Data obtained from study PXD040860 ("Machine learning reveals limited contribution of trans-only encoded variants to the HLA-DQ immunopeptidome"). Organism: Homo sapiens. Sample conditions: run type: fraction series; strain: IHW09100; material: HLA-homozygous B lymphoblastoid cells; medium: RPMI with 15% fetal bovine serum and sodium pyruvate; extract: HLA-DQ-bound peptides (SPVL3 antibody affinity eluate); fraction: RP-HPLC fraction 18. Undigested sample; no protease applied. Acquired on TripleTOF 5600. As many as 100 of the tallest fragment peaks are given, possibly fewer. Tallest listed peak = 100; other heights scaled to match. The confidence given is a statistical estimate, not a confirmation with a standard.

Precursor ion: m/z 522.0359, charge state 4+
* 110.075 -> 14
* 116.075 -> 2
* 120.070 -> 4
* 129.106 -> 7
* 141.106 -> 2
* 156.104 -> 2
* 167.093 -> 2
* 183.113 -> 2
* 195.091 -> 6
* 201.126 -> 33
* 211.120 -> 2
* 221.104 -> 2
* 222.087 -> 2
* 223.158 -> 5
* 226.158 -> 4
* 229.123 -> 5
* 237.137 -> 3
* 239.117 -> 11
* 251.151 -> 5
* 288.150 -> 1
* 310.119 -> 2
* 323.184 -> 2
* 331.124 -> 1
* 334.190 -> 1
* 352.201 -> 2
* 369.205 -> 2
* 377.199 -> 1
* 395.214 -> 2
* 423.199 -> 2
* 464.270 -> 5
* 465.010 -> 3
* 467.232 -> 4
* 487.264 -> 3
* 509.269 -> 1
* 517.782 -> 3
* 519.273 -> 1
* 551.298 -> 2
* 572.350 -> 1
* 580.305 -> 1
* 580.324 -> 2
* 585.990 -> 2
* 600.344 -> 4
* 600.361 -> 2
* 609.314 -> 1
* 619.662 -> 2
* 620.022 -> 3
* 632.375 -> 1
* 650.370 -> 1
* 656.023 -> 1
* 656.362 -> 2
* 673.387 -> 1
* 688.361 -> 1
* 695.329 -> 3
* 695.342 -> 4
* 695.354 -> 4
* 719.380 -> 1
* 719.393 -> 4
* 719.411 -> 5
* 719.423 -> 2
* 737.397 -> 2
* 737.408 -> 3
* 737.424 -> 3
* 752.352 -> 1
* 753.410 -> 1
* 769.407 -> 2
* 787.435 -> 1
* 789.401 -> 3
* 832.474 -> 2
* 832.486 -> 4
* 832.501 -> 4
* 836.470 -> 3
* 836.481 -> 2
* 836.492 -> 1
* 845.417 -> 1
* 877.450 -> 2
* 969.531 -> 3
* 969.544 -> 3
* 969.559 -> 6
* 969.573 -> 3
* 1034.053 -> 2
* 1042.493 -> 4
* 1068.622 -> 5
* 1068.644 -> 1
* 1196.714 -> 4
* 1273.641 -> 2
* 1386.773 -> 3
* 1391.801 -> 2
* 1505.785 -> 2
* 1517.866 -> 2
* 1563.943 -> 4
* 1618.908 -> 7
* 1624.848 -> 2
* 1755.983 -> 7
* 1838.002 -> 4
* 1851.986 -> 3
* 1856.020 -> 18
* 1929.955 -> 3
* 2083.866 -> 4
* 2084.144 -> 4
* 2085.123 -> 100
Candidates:
1. DITHLDGHKVHISRDKIT 99%
Theoretical neutral mass: 2084.1127 Da
Explained intensity: 48%
Bonds covered: 13 of 17
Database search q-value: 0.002
Precursor neutral mass: 2084.114 Da
Order taken from the database: D1-I2, R14-I17
Assignments:
- y5+, 632.38
- y6+, 719.41
- y7+, 832.49
- y8+, 969.54
- y9+, 1068.62
- y10+, 1196.71
- y12+++, 464.27
- y13++, 753.41
- y14+, 1618.91
- y15+, 1755.98
- y15+++, 585.99
- y16++++, 465.01
- b4+, 467.23
- b5+, 580.31
- b6+, 695.34
- b7+, 752.35
- b9++, 509.27
- b17+++, 656.02
- a2+, 201.13
- precursor-NH3++++, 517.78
- precursor+, 2085.12
- int GHK, 323.18
- int ITH-H2O, 334.19
- int ITH, 352.20
- int HLDG, 423.20
- int SRDK, 487.26
- b17+++ isotope, 656.36